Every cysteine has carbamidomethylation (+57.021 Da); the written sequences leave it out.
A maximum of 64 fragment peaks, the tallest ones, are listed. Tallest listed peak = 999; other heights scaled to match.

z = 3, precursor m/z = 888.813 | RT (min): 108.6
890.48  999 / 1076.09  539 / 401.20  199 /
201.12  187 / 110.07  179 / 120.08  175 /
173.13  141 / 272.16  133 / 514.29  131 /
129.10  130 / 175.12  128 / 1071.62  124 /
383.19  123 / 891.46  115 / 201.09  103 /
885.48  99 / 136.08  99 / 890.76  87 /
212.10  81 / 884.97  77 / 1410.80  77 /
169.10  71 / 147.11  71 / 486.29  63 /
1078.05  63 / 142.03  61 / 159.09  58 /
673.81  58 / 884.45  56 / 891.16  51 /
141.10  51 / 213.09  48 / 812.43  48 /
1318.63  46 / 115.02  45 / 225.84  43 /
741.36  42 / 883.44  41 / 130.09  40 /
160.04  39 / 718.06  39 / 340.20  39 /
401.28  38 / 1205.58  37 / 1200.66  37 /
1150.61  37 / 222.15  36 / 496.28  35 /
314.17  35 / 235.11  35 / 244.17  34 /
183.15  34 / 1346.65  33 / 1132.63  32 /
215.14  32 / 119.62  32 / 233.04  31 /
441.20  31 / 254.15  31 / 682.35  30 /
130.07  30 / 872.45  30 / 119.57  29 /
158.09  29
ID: SLAEIPAVDPNFPNKPPLTFDIIR
How sure: fairly confident, 90%
Modifications: none
Theoretical neutral mass: 2663.4323 Da
Share of listed intensity explained: 40%
From protein: Protein polybromo-1 (PBRM1, Q86U86)
Residues: 803-826
Order taken from the database: S1-L2, P6-F12, P13-K15, P16-D21
Fragment annotation:
175.12 y1
401.28 y3
1071.62 y9
1410.80 y12
1076.09 y19(2+)
1132.63 y20(2+)
201.12 b2
272.16 b3
401.20 b4
514.29 b5
158.09 y1-17
254.15 b3-18
383.19 b4-18
496.28 b5-18
173.13 a2
244.17 a3
486.29 a5
314.17 internal-LAE
340.20 internal-PNK
120.08 imm F

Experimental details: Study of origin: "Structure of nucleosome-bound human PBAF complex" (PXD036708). Taxon: Homo sapiens. Structural study of the recombinant 13-subunit human PBAF chromatin remodeling complex bound to an in vitro acetylated nucleosome in the ADP-BeF3 state. Cross-linking mass spectrometry of the PBAF-nucleosome complex supported cryo-EM model building; the three runs are repeat injections of one cross-linked sample. Conditions of this sample: strain: Expi293F; material: purified recombinant PBAF complex bound to acetylated nucleosome; treatment: DSS cross-linking with ADP-BeF3. Proteins were subjected to digestion with trypsin. MS2 spectra: HCD, acquired on Q Exactive.